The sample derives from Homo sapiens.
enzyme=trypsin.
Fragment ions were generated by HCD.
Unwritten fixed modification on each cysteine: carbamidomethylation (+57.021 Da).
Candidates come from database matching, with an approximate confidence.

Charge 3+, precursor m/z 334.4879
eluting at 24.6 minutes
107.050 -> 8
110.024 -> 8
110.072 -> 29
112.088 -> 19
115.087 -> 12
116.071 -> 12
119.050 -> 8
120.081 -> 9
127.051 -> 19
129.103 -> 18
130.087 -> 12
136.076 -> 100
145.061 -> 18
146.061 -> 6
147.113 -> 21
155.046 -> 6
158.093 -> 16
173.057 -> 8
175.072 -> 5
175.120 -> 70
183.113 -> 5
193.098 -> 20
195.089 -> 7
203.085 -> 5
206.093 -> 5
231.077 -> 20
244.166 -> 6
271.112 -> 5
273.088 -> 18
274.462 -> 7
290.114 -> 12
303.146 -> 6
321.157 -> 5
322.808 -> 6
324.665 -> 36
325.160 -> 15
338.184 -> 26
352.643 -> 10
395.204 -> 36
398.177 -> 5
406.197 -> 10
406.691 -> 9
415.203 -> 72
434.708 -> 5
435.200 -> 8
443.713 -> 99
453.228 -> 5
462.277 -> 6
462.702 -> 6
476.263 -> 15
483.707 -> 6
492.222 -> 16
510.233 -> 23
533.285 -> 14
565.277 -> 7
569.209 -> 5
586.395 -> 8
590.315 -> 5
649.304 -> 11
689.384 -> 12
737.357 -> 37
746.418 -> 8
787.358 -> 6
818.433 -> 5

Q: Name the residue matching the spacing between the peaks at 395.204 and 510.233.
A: The gap amounts to 115.029; the matching residue is aspartate (D) at residue mass 115.027.

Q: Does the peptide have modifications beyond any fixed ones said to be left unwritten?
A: No modification to report.

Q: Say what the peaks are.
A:
- immonium R-NH3, 112.088
- immonium Y, 136.076
- a2, 145.061
- b2-H2O, 155.046
- y1-NH3, 158.093
- b2, 173.057
- y1, 175.120
- y2-NH3, 321.157
- y5-H2O++, 324.665
- y5-NH3++, 325.160
- y2, 338.184
- y3, 395.204
- y6-H2O++, 406.197
- y6-NH3++, 406.691
- y6++, 415.203
- y7-H2O++, 434.708
- y7-NH3++, 435.200
- y7++, 443.713
- b4, 492.222
- y4, 510.233
- y5-NH3, 649.304

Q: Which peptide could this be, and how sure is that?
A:
1. DGYRDGYR 99%

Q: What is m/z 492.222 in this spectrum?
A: Ion: b4. m/z: 492.222. Corresponds to the first 4 residues (DGYR), charge 1+.

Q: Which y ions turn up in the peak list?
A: y1, y2, y3, y4, y6 and y7.